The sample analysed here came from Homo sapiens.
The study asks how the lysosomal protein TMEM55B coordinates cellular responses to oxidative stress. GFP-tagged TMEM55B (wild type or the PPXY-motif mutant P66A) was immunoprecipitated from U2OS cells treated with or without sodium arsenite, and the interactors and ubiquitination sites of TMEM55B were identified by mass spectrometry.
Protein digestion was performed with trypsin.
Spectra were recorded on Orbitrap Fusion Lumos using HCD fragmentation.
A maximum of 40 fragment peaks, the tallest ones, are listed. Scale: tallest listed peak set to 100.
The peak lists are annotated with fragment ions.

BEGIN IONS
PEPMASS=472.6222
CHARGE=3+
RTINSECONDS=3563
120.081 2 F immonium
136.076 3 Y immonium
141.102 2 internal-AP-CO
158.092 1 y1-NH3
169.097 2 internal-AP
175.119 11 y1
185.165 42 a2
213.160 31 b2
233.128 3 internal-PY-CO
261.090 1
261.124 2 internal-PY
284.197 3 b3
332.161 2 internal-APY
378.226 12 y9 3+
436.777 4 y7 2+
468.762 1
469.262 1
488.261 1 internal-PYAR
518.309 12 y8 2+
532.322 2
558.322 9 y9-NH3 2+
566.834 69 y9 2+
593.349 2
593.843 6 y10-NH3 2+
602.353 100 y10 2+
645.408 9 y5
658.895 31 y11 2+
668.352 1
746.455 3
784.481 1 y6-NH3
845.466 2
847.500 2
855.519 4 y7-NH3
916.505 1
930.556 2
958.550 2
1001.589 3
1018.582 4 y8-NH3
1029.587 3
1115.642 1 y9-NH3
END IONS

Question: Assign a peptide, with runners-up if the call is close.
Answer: VLAPYARPIFLR
Match probability: 99%